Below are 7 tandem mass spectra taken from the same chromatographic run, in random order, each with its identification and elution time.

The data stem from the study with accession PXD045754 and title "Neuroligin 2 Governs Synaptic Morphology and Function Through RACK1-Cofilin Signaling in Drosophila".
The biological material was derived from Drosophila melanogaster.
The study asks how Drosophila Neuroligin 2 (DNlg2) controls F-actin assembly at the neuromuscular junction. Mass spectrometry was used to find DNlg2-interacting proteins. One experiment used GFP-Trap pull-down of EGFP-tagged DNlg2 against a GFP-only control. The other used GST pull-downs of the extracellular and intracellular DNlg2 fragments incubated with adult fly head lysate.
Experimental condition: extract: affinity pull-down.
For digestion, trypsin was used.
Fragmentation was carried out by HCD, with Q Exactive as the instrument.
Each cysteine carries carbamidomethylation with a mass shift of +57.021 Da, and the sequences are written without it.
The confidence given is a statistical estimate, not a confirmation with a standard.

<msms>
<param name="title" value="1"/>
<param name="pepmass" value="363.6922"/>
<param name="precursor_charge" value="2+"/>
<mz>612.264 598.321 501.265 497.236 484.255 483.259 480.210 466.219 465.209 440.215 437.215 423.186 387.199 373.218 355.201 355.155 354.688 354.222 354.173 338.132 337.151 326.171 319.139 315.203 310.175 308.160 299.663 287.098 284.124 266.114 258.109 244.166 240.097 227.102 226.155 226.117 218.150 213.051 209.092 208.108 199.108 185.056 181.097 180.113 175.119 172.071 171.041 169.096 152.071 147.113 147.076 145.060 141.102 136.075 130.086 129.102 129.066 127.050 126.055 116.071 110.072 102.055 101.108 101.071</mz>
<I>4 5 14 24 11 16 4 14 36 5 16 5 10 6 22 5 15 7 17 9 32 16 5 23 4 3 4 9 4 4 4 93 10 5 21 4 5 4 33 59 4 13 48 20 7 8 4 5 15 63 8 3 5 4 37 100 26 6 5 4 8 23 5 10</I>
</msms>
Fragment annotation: y1+ +K at 147.113; y2+ +A at 218.150; y3+ +P at 315.203; y6+ +DAP at 598.321; y6++ at 299.663; y1-H2O+ at 129.102; y1-NH3+ at 130.086; a1+ at 101.071; p-H2O++ at 354.688; K immonium at 101.108
Assignment: QDAPPAK (90%)
Elution time: 9.1 minutes

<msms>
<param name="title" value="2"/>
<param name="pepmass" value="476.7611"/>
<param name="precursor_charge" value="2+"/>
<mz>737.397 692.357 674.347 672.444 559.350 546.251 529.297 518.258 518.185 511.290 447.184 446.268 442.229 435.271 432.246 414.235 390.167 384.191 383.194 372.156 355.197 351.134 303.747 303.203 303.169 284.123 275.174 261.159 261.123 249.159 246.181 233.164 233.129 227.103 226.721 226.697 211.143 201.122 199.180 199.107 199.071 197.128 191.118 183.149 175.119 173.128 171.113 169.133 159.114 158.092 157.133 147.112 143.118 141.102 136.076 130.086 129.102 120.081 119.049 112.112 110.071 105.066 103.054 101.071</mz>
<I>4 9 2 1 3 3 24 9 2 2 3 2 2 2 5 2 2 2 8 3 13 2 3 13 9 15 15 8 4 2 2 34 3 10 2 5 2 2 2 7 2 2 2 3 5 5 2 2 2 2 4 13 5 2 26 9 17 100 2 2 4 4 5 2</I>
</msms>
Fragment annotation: y1+ +K at 147.112; y2+ +V at 246.181; y3+ +G at 303.203; y4+ +E at 432.246; y5+ +P at 529.297; y6+ +Y at 692.357; b2+ +FL at 261.159; y1-H2O+ at 129.102; y1-NH3+ at 130.086; y4-H2O+ at 414.235; y5-H2O+ at 511.290; y6-H2O+ at 674.347; a2+ at 233.164; PE-CO internal at 199.107; PE internal at 227.103; YP-CO internal at 233.129; YP internal at 261.123; PEG internal at 284.123; YPE-H2O internal at 372.156; PEGV internal at 383.194; YPE internal at 390.167; YPEG internal at 447.184; F immonium at 120.081; Y immonium at 136.076
Assignment: FLYPEGVK (99%)
Elution time: 43.9 minutes

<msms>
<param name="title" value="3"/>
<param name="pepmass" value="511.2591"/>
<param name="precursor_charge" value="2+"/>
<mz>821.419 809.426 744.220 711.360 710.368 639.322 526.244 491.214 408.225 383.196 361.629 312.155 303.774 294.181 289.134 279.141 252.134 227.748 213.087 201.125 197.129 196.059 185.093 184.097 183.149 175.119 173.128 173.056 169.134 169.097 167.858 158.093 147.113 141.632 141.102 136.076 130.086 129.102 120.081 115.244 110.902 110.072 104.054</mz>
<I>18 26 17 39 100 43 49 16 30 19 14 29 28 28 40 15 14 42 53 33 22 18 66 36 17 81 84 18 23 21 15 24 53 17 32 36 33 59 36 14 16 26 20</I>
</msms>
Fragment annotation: y1+ +R at 175.119; y4+ +GYM at 526.244; y5+ +I at 639.322; y6+ +A at 710.368; y7+ +V at 809.426; b2+ +DP at 213.087; b3+ +V at 312.155; b4+ +A at 383.196; y1-NH3+ at 158.093; y2-NH3+ at 289.134; a2+ at 185.093; PV-CO internal at 169.134; PV internal at 197.129; M immonium at 104.054; Y immonium at 136.076
Assignment: DPVAIGYMR (99%)
Elution time: 43.6 minutes

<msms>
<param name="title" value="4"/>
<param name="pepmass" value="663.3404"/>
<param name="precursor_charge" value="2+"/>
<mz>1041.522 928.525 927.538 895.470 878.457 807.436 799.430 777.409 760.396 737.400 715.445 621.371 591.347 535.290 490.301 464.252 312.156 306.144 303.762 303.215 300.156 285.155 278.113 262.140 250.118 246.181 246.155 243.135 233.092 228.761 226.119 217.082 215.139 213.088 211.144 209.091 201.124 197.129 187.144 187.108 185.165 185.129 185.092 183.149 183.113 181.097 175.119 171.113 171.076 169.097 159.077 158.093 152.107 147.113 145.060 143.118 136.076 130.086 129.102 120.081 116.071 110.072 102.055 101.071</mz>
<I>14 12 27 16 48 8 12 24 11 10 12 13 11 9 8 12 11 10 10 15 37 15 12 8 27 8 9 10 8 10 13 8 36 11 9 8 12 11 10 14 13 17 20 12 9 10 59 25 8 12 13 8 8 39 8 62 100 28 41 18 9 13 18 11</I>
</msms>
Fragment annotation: y1+ +R at 175.119; y4+ +TTL at 490.301; y5+ +T at 591.347; y7+ +DA at 777.409; y8+ +T at 878.457; y9+ +Y at 1041.522; b2+ +GL at 171.113; b3+ +N at 285.155; y1-NH3+ at 158.093; a2+ at 143.118; Y immonium at 136.076
Assignment: GLNYTDATTTLR (99%)
Elution time: 40.6 minutes

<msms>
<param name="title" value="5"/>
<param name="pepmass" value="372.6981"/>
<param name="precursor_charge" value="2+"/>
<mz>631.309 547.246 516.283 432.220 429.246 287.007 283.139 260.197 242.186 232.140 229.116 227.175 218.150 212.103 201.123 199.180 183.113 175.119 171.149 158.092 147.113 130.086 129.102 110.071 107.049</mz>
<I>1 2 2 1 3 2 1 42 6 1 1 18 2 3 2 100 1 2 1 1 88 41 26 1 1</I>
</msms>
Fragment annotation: y1+ +K at 147.113; y2+ +A at 218.150; y4+ +PN at 429.246; y5+ +S at 516.283; y6+ +D at 631.309; b2+ +ID at 229.116; y1-H2O+ at 129.102; y1-NH3+ at 130.086; a2+ at 201.123; PN internal at 212.103; PNA internal at 283.139
Assignment: IDSPNAK (98%)
Elution time: 11.1 minutes

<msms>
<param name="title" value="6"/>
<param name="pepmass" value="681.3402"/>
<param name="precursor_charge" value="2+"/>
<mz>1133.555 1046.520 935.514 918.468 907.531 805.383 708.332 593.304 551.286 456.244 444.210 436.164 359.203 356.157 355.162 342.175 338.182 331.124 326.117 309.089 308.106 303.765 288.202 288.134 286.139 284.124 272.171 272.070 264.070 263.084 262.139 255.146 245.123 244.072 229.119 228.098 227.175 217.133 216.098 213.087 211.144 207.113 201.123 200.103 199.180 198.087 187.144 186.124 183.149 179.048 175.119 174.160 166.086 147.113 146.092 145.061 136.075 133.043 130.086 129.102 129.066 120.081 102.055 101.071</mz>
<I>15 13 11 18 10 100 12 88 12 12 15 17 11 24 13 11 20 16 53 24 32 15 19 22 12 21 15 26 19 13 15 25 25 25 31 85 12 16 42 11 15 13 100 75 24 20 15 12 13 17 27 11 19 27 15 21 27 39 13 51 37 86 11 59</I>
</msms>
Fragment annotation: y1+ +R at 175.119; y2+ +P at 272.171; y3+ +S at 359.203; y5+ +AY at 593.304; y6+ +D at 708.332; y7+ +P at 805.383; y8+ +L at 918.468; y10+ +GA at 1046.520; y11+ +S at 1133.555; b2+ +DL at 229.119; b5+ +SGA at 444.210; y2-NH3+ at 255.146; y3-NH3+ at 342.175; b4-H2O+ at 355.162; a2+ at 201.123; SGA-H2O internal at 198.087; SGA internal at 216.098; PDA internal at 284.124; Y immonium at 136.075
Assignment: DLSGALPDAYSPR (99%)
Elution time: 44.9 minutes

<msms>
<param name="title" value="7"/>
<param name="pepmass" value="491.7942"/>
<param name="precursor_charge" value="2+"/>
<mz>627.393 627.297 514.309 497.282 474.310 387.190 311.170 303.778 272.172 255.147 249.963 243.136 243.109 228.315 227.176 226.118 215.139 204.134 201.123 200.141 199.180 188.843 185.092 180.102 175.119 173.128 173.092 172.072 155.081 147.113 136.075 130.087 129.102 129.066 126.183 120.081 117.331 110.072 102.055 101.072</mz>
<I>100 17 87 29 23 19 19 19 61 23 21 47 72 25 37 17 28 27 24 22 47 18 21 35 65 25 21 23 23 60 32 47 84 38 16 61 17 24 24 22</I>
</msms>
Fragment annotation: y1+ +R at 175.119; y2+ +P at 272.172; y4+ +NK at 514.309; y5+ +L at 627.393; b2+ +AG at 129.066; b3+ +N at 243.109; y2-NH3+ at 255.147; y4-NH3+ at 497.282; a2+ at 101.072
Assignment: AGNILNKPR (99%)
Elution time: 21.1 minutes